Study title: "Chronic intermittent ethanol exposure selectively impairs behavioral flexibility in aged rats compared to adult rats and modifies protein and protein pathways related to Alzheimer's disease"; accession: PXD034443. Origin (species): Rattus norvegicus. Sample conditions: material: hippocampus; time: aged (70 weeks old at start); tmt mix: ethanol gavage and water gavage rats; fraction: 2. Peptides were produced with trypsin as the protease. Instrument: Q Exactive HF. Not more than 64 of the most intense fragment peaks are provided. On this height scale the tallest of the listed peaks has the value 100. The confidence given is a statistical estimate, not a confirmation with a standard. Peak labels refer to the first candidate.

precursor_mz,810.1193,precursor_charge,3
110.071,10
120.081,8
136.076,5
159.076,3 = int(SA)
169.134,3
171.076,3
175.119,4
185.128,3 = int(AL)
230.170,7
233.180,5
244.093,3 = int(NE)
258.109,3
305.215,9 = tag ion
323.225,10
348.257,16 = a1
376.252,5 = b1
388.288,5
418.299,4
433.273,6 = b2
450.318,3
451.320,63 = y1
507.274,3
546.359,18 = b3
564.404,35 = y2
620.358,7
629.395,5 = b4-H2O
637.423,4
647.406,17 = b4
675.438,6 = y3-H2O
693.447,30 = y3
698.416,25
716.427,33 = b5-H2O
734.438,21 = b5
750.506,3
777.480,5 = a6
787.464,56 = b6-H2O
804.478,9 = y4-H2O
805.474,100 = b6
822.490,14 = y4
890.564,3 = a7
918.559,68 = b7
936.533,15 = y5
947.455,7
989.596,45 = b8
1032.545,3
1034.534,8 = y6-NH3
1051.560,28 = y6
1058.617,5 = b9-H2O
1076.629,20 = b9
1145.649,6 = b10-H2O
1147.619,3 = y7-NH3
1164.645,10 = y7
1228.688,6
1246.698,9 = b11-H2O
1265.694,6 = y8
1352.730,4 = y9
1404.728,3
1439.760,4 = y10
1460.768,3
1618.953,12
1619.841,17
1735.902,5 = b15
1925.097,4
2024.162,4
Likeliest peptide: [TMTpro]-AGITSALASSTLN[Deamidated]NEELK[TMTpro]
Estimated confidence: 90%
Not ruled out: [TMTpro]-AGITSALASSTLNN[Deamidated]EELK[TMTpro], 10%
PTMs: a TMTpro tag on the N-terminus, deamidation on N13 and a TMTpro tag on K18 | Precursor mass error: +0.3 ppm | Explained intensity: 80% | Bond coverage: 17 of 17 | Protein match: Protein unc-13 homolog A (Unc13a, Q62768) | Protein's organism: Rattus norvegicus | Order taken from the database: none